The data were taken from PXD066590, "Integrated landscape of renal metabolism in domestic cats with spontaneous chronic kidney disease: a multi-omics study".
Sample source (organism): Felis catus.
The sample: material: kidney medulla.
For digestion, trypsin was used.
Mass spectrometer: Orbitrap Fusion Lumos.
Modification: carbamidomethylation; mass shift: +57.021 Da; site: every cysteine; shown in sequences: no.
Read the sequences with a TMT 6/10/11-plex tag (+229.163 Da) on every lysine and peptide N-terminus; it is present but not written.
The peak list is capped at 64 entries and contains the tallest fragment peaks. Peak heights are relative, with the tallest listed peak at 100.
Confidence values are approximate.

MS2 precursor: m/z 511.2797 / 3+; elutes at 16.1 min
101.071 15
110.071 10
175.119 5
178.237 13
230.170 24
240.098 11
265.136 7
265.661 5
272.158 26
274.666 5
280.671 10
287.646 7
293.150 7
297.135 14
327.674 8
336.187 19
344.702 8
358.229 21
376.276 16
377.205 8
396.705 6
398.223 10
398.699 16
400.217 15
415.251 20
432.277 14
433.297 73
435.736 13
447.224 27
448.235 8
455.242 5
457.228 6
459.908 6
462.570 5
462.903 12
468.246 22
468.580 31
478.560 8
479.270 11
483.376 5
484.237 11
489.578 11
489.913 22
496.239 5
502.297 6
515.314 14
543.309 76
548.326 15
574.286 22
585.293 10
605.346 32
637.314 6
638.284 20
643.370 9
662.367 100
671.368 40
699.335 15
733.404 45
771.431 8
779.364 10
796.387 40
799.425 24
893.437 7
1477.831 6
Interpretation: QGQQQAGGDGK
Confidence: almost certain
Chemical formula: C57[13C]8H108N18[15N]2O22
Precursor mass error: +1.1 ppm
Protein match: Uncharacterized protein (HNRNPU, A0ABI7WLZ7)
Order taken from the database: none
Peak identities:
101.071 15 immonium Q
110.071 10 none
175.119 5 none
178.237 13 none
230.170 24 intact tag
240.098 11 none
265.136 7 none
265.661 5 y3-H2O++
272.158 26 none
274.666 5 y3++
280.671 10 none
287.646 7 none
293.150 7 none
297.135 14 none
327.674 8 none
336.187 19 none
344.702 8 none
358.229 21 b1
376.276 16 y1
377.205 8 none
396.705 6 none
398.223 10 b2-NH3
398.699 16 none
400.217 15 none
415.251 20 b2
432.277 14 none
433.297 73 y2
435.736 13 none
447.224 27 none
448.235 8 none
455.242 5 none
457.228 6 none
459.908 6 none
462.570 5 none
462.903 12 none
468.246 22 none
468.580 31 none
478.560 8 none
479.270 11 none
483.376 5 none
484.237 11 none
489.578 11 none
489.913 22 none
496.239 5 none
502.297 6 none
515.314 14 a3
543.309 76 b3
548.326 15 y3
574.286 22 none
585.293 10 none
605.346 32 y4
637.314 6 none
638.284 20 none
643.370 9 a4
662.367 100 y5
671.368 40 b4
699.335 15 none
733.404 45 y6
771.431 8 a5
779.364 10 none
796.387 40 none
799.425 24 b5
893.437 7 none
1477.831 6 none